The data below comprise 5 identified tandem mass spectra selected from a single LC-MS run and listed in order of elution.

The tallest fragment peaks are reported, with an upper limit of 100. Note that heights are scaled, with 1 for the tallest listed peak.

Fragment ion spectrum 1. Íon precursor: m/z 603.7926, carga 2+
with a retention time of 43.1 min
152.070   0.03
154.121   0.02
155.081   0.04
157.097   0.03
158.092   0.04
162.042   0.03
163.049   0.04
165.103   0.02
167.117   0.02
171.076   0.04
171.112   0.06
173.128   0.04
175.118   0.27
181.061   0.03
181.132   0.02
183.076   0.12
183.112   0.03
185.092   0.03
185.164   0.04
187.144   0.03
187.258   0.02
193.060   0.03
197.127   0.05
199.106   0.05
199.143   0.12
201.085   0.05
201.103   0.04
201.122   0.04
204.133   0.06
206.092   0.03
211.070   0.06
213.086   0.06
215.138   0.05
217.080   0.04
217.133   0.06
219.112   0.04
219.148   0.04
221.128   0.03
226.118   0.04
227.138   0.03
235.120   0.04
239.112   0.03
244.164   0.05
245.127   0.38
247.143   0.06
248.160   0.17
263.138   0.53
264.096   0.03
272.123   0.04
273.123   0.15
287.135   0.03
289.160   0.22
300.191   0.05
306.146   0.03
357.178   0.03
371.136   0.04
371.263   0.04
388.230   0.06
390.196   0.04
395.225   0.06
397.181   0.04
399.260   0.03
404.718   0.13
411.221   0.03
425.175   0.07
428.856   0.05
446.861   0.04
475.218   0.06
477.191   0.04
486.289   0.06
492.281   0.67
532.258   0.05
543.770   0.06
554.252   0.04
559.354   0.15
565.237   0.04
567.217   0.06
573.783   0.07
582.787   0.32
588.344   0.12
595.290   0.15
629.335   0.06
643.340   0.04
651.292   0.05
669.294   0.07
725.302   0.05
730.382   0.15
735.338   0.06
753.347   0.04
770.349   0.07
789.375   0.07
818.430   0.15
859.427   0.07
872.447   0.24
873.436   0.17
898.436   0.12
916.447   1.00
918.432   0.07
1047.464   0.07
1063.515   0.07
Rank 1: (ac)-TFGETHPFTK
Certainty: 0.99
Monoisotopic mass: 1205.5717 Da; Matched intensity: 37%; Species: Homo sapiens; Measured neutral mass: 1205.571 Da
Identified fragments: {"248.160": "y2", "263.138": "a2", "273.123": "b2-H2O", "357.178": "y6-NH3^2+", "395.225": "y3", "425.175": "internal GETH", "477.191": "b4", "492.281": "y4", "532.258": "y9^2+", "629.335": "y5", "730.382": "y6", "859.427": "y7", "898.436": "y8-H2O", "916.447": "y8", "1063.515": "y9"}

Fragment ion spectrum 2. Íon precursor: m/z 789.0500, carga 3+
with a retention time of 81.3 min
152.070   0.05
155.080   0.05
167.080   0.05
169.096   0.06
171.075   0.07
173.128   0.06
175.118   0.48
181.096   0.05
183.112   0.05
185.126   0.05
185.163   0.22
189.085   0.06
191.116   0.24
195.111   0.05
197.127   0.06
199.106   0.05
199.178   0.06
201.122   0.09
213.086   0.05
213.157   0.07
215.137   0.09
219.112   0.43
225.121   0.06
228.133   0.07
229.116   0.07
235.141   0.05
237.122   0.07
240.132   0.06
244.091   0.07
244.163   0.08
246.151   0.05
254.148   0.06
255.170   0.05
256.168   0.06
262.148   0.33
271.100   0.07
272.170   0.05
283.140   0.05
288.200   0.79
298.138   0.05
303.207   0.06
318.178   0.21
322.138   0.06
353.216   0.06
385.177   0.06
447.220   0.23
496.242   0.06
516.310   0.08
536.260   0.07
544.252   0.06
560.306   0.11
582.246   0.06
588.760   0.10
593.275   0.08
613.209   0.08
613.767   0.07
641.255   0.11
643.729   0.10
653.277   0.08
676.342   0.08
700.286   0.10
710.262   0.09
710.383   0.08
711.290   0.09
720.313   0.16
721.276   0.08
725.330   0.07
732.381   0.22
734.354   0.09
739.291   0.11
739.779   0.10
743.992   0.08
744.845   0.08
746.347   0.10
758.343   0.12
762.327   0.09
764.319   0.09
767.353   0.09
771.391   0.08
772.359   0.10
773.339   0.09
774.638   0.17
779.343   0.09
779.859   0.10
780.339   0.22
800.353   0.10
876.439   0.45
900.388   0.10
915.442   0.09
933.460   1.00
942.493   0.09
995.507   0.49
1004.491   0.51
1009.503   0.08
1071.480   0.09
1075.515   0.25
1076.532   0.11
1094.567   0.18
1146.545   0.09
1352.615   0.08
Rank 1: AFVEINEQGTEAAAGSGSEIDIR picked at isotope +1
Certainty: 0.90
Monoisotopic mass: 2363.1241 Da; Matched intensity: 41%; Species: Homo sapiens; Measured neutral mass: 2364.128 Da (M+1 peak)
Identified fragments: {"175.118": "y1", "191.116": "a2", "219.112": "b2", "288.200": "y2", "318.178": "b3", "447.220": "b4", "516.310": "y4", "560.306": "b5", "732.381": "y6", "771.391": "y7-H2O", "772.359": "y16-H2O^2+", "876.439": "y8", "915.442": "y9-H2O", "933.460": "y9", "1004.491": "y10", "1075.515": "y11"}

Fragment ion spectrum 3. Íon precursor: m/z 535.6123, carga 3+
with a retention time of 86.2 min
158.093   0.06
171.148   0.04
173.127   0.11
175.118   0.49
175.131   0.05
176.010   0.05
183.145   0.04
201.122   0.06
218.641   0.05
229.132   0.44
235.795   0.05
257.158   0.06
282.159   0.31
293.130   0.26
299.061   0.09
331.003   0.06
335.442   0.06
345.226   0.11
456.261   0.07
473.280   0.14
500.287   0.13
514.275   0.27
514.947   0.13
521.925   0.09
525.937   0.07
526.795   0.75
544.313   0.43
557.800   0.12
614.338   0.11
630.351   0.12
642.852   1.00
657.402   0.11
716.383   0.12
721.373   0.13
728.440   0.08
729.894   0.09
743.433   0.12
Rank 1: (ac)-MFGIDRDAIAQAVR
Certainty: 0.99
Monoisotopic mass: 1603.8141 Da; Matched intensity: 51%; Species: Homo sapiens; Measured neutral mass: 1603.815 Da
Identified fragments: {"158.093": "y1-NH3", "175.118": "y1", "257.158": "y2-NH3", "293.130": "a2", "345.226": "y3", "456.261": "y4-NH3", "473.280": "y4", "500.287": "y9^2+", "544.313": "y5", "557.800": "y10^2+", "614.338": "y11^2+", "642.852": "y12^2+", "657.402": "y6", "716.383": "y13^2+", "728.440": "y7"}

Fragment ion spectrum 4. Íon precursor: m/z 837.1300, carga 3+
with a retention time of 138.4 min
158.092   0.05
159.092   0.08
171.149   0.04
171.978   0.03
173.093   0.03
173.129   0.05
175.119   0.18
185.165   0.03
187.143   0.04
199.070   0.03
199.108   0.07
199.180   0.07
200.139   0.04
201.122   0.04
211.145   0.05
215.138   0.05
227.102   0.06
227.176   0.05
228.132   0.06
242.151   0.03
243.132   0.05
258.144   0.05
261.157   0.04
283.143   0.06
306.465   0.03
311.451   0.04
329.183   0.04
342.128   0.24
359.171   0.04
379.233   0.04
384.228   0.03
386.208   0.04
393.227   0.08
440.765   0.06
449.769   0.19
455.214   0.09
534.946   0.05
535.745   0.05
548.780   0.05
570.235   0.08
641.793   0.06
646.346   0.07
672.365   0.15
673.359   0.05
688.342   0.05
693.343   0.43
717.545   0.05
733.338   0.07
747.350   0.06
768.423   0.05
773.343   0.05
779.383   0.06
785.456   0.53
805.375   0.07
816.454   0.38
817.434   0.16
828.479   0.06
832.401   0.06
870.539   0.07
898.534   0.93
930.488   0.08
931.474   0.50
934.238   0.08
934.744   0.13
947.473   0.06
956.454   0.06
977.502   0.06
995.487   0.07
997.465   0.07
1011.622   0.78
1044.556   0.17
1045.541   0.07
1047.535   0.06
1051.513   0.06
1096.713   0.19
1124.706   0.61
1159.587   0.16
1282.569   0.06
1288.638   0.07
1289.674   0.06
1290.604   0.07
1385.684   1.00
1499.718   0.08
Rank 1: SRDLSLLILLPEDIN(deam)GLEQLEK
Certainty: 0.98
Monoisotopic mass: 2508.3687 Da; Matched intensity: 70%; Species: Homo sapiens; Measured neutral mass: 2508.368 Da
Identified fragments: {"173.129": "internal LS-CO", "199.108": "internal PE-CO", "199.180": "internal LL-CO", "201.122": "internal LS", "211.145": "internal LP", "227.102": "internal PE", "227.176": "internal LL", "242.151": "internal QL", "258.144": "y2-H2O", "342.128": "internal PED", "359.171": "b3", "384.228": "b7-H2O^2+", "393.227": "b7^2+", "440.765": "b8-H2O^2+", "449.769": "b8^2+", "455.214": "internal LPED", "646.346": "y5", "672.365": "b6", "693.343": "y12^2+", "768.423": "b7-NH3", "785.456": "b7", "816.454": "y7", "870.539": "a8", "898.534": "b8", "931.474": "y8", "1011.622": "b9", "1044.556": "y9", "1096.713": "a10", "1124.706": "b10", "1159.587": "y10", "1288.638": "y11", "1385.684": "y12"}

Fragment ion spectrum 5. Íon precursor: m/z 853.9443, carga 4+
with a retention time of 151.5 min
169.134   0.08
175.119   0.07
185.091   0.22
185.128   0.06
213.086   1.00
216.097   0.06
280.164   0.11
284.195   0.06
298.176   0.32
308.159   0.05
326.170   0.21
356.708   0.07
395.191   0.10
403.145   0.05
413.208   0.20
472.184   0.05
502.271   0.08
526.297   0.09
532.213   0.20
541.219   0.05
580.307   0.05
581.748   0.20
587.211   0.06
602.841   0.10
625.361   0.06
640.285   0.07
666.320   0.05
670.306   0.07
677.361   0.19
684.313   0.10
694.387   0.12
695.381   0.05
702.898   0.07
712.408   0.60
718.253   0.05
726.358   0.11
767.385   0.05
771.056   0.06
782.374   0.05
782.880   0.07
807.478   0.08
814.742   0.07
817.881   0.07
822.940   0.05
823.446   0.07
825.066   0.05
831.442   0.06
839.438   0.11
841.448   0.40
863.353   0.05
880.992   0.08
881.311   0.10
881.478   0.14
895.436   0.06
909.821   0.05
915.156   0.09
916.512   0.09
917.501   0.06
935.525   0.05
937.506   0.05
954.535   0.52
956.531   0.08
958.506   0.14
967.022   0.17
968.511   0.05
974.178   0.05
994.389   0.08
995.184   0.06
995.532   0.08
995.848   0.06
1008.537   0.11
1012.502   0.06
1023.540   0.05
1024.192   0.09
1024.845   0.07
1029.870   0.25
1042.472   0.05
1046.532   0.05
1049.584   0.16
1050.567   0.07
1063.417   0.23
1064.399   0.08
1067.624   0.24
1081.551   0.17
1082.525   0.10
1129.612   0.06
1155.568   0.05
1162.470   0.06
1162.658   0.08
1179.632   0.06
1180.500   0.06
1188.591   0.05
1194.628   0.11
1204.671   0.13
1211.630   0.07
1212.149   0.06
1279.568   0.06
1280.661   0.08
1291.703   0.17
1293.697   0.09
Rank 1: (ac)-EGISQEALHTQMLTAVQEISHLIEPLANAAR
Certainty: 0.99
Monoisotopic mass: 3411.7457 Da; Matched intensity: 34%; Species: Homo sapiens; Measured neutral mass: 3411.748 Da
Identified fragments: {"175.119": "y1", "356.708": "y7^2+", "502.271": "y5", "602.841": "y11^2+", "684.313": "b12^2+", "694.387": "y13-NH3^2+", "695.381": "y7-NH3", "702.898": "y13^2+", "712.408": "y7", "782.374": "b14-H2O^2+", "782.880": "b14-H2O^2+ 13C", "817.881": "b15-H2O^2+", "822.940": "y15-NH3^2+", "823.446": "y8-H2O", "831.442": "y15^2+", "841.448": "y8", "880.992": "y16^2+", "909.821": "y25^3+", "916.512": "y17^2+", "937.506": "y9-NH3", "954.535": "y9", "958.506": "y18-NH3^2+", "967.022": "y18^2+", "995.532": "y27^3+", "1067.624": "y10", "1194.628": "y22-H2O^2+", "1204.671": "y11", "1291.703": "y12"}

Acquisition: Species: Homo sapiens. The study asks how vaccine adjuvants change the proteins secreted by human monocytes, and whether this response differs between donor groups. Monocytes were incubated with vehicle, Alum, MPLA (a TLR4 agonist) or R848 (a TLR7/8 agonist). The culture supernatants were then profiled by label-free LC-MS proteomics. Sample conditions: material: monocyte culture supernatant (secretome); method: SDS-PAGE in-gel digest, nanoLC-MS/MS Q Exactive HCD, label-free. Digestion was done with trypsin. The data were collected using HCD fragmentation.